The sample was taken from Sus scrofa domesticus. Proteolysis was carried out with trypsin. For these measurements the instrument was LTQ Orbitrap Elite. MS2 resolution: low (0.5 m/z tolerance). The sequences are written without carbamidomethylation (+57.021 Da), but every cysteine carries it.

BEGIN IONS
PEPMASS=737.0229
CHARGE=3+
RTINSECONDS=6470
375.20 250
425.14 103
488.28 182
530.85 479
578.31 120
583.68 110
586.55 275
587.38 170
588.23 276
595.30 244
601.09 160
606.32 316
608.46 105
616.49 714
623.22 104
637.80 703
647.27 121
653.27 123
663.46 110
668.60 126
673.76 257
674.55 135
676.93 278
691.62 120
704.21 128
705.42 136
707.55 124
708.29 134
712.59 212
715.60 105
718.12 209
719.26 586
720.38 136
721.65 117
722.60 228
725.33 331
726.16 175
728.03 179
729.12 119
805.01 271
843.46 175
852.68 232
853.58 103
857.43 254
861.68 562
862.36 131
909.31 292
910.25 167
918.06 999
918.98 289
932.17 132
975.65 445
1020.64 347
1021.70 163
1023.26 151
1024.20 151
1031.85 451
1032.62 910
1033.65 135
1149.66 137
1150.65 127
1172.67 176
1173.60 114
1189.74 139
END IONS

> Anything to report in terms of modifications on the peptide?
Modifications to report: none.

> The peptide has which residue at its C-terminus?
K (lysine).

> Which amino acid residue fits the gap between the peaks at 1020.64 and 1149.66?
The two peaks differ by 129.02; this matches glutamate (E), residue mass 129.04.

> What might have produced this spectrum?
RAETECQNAEYQQLLDIK 99%

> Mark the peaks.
[(375.20, "y(3)"), (488.28, "y(4)"), (857.43, "y(7)"), (1020.64, "y(8)"), (1149.66, "y(9)"), (530.85, "b(9)²⁺"), (595.30, "b(10)²⁺"), (676.93, "b(11)²⁺"), (805.01, "b(13)²⁺"), (861.68, "b(14)²⁺"), (918.06, "b(15)²⁺"), (975.65, "b(16)²⁺"), (1031.85, "b(17)²⁺"), (1021.70, "y(8) M+1")]

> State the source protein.
Keratin, type I cytoskeletal 10 (KRT10, I3LDS3), residues 434 to 451 (shared; other genes: 12).

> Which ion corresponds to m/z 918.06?
The ion b(15)²⁺ accounts for m/z 918.06: the first 15 residues (RAETECQNAEYQQLL), charge 2+.

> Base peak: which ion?
Ion b(15)²⁺ is the peak at m/z 918.06: the first 15 residues (RAETECQNAEYQQLL), charge 2+.

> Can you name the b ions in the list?
b9, b10, b11, b13, b14, b15, b16 and b17.